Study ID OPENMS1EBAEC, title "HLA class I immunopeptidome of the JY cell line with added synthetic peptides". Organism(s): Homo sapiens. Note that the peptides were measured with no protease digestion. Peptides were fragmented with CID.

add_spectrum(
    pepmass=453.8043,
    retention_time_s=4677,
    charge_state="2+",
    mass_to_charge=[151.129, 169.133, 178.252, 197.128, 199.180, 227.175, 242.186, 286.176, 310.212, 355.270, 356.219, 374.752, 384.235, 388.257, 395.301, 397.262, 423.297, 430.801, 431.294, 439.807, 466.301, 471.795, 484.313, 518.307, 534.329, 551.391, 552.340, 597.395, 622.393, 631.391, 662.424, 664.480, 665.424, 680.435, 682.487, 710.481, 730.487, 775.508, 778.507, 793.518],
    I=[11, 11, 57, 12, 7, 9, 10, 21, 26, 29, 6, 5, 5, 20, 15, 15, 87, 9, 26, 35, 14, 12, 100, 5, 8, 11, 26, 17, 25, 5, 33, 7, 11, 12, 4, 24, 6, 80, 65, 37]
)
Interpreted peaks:
| m/z | ion |
|---|---|
| 484.31 | y5 |
| 423.30 | b4 |
| 775.51 | b8 |
| 310.21 | b3 |
| 710.48 | y7 |
| 597.40 | y6 |
| 395.30 | a4 |
| 197.13 | b2 |
| 169.13 | a2 |
Peptide: PVLLLPAAL
Assignment confidence: leaning
Other contenders: LPVLALPAL (doubtful)